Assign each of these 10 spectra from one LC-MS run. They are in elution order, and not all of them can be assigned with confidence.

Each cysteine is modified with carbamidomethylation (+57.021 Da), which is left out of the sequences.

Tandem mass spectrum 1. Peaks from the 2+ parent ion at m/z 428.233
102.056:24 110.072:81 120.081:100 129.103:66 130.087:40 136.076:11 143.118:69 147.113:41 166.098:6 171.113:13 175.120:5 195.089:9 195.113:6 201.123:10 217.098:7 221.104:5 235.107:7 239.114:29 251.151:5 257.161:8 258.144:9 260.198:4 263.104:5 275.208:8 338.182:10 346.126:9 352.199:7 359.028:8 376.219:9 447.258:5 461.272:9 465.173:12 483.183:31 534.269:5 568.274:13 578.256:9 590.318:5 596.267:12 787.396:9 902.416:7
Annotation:
102.06,imm. E
110.07,imm. H
129.10,y_1-H2O+
130.09,y_1-NH3+
147.11,y_1+
221.10,b_2-H2O+
239.11,b_2+
260.20,y_2+
346.13,int TED
465.17,b_4-H2O+
483.18,b_4+
568.27,a_5+
578.26,b_5-H2O+
596.27,b_5+
Shortlist:
* HTEDLIK	high, 85%
* something unlisted	very low, 15%

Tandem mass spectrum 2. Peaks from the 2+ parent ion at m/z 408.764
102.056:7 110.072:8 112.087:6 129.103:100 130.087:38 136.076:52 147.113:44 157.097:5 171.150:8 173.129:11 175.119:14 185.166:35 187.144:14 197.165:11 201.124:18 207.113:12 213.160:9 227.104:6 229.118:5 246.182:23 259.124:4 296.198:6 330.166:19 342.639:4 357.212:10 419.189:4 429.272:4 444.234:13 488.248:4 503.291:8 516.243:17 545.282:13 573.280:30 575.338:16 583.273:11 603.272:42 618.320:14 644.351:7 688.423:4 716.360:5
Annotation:
102.06,imm. E
129.10,y_1-H2O+
130.09,y_1-NH3+
147.11,y_1+
246.18,y_2+
330.17,int TVE
357.21,y_3-H2O+
575.34,y_5+
688.42,y_6+
Shortlist:
* KITVEVK	moderate, 80%
* something unlisted	very low, 20%

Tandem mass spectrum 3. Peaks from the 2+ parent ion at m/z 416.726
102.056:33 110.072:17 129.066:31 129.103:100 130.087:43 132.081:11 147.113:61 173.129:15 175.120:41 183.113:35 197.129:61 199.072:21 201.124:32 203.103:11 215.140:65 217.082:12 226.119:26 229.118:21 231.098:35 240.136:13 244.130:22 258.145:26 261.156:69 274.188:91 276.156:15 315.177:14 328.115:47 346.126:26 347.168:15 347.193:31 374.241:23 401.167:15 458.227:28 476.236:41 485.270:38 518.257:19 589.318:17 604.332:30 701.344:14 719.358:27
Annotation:
102.06,imm. E
129.10,y_1-H2O+
130.09,y_1-NH3+
147.11,y_1+
201.12,a_2+
229.12,b_2+
244.13,y_2-NH3+
261.16,y_2+
328.12,int DTE-H2O
346.13,int DTE
374.24,y_3+
458.23,int TEIN
485.27,y_4-H2O+
604.33,y_5+
701.34,y_6-H2O+
719.36,y_6+
Shortlist:
* LDTEINK	high, 85%
* something unlisted	very low, 15%

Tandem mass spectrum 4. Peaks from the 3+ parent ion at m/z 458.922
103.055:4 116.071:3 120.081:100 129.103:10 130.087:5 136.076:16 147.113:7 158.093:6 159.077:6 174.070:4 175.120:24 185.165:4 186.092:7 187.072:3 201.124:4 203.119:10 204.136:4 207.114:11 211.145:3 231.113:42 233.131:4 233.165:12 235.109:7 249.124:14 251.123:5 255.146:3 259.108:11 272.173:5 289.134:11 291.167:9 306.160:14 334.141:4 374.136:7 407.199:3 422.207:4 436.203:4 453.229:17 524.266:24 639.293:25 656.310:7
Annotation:
129.10,b_2++
130.09,y_1-NH3+
147.11,y_1+
524.27,y_9++
Shortlist:
* KKAEEGLETLEK	very low, 25%
* something unlisted	moderate, 75%

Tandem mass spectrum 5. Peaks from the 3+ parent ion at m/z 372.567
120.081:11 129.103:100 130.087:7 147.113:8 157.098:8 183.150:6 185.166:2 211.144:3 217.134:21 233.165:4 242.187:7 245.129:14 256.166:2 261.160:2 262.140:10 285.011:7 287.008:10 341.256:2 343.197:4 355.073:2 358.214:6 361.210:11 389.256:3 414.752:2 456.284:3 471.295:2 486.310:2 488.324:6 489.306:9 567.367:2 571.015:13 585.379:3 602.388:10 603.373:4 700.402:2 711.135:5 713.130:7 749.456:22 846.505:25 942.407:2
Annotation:
120.08,imm. F
129.10,a_2+
130.09,y_1-NH3+
147.11,y_1+
157.10,b_2+
183.15,int LP-CO
211.14,int LP
217.13,int PF-CO
233.17,int FL-CO
242.19,a_3+
245.13,int PF
261.16,int FL
262.14,y_2+
341.26,int LKV
343.20,y_3-H2O+
358.21,int LPF
361.21,y_3+
389.26,int FLK
414.75,y_7-H2O++
456.28,int LKVD
471.30,y_4-H2O+
486.31,int PFLK
488.32,int FLKV
489.31,y_4+
585.38,int PFLKV
602.39,y_5+
700.40,int PFLKVD
749.46,y_6+
846.51,y_7+
Shortlist:
* GVLPFLKVDK	very high, 99%

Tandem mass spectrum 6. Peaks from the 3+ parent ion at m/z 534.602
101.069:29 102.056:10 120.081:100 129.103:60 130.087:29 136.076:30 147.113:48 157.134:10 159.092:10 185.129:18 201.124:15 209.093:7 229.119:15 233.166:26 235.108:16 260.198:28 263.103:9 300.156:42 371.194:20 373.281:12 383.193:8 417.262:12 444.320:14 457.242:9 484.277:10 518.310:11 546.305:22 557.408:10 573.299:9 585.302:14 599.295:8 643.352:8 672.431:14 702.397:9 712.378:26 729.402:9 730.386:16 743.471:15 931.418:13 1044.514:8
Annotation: none made
Shortlist: not identified

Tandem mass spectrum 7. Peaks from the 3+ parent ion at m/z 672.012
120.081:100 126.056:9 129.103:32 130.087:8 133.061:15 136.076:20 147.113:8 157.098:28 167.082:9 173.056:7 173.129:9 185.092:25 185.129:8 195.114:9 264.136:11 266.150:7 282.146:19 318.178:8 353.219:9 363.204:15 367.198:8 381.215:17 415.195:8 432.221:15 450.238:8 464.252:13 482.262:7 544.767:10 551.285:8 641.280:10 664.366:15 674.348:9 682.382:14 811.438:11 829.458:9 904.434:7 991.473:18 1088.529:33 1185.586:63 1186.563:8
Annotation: none made
Shortlist: unassigned

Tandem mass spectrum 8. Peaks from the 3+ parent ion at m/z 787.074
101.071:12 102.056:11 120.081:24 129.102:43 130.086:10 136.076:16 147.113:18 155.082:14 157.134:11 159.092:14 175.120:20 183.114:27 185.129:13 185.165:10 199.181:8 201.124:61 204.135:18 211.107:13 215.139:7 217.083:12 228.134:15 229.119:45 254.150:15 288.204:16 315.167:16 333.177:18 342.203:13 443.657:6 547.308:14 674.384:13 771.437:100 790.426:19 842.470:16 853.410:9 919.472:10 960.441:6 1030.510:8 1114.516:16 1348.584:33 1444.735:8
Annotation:
102.06,a_1+
175.12,y_1+
201.12,a_2+
211.11,b_2-H2O+
217.08,int TD
229.12,b_2+
288.20,y_2+
342.20,b_3+
674.38,y_6+
771.44,y_7+
842.47,y_8+
Shortlist:
* EVIVTDMKTEEELAPSVAELR	high, 90%
Looks chimeric with: ALGTWAGSTDPGVVQEGSVTIEGK, 3+, precursor 787.07. Ions: y_1+ 147.11, b_2+ 185.13, y_2+ 204.14, y_3+ 333.18, y_5+ 547.31, y_8+ 790.43, y_9+ 919.47, b_10+ 960.44, b_12+ 1114.52

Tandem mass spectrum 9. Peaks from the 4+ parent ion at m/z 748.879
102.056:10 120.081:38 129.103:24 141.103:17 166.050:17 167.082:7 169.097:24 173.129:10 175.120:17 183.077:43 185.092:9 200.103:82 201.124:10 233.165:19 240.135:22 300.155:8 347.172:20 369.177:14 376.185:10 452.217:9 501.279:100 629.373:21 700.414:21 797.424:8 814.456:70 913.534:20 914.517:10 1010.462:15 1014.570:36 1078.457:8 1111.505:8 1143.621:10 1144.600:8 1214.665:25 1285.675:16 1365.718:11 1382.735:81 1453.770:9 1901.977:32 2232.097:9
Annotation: none made
Shortlist: none found

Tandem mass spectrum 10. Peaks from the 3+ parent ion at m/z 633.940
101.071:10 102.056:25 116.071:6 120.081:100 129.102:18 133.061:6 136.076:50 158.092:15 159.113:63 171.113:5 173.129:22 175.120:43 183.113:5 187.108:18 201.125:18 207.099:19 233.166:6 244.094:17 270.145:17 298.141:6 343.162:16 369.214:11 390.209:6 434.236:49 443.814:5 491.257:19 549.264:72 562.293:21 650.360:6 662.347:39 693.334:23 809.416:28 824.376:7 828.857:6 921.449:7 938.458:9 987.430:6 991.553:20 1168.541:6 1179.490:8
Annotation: none made
Shortlist: not identified
Seems to contain ions of: SVTVQDVTEEFIDSTAR, 3+, precursor 632.98. Ions: y_1+ 175.12, b_2+ 187.11, y_4+ 434.24, y_5+ 549.26, y_6+ 662.35, y_7+ 809.42, y_8+ 938.46, y_10+ 1168.54

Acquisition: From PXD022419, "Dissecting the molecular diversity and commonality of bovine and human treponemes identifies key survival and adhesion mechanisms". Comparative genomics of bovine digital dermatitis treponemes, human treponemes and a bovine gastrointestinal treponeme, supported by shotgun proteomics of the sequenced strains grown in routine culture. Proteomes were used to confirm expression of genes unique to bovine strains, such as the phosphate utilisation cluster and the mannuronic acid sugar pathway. Conditions of this sample: material: cell pellet. Proteolysis was carried out with trypsin. Measurements were performed with Q Exactive as the instrument.